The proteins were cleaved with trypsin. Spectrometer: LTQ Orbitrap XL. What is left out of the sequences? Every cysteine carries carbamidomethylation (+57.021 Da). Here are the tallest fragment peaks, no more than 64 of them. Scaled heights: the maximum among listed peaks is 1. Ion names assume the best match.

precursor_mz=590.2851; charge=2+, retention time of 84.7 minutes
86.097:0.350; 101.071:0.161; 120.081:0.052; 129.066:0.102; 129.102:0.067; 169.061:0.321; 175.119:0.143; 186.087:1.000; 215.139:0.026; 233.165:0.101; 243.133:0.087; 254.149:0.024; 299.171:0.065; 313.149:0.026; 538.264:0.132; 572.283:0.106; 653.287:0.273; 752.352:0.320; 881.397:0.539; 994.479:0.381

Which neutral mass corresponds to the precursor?
1178.556 Da, where the mass equals 2 times (m/z − 1.00728).

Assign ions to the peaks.
175.12 = y1 +R, 538.26 = y4 +EAY, 653.29 = y5 +D, 752.35 = y6 +V, 881.40 = y7 +E, 994.48 = y8 +I, 186.09 = b2 +GQ, 299.17 = b3 +I, 169.06 = b2-NH3, 215.14 = int(IE-CO), 243.13 = int(IE), 86.10 = Imm-L/I, 101.07 = Imm-Q

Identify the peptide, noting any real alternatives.
  GQIEVDEAYR - 0.99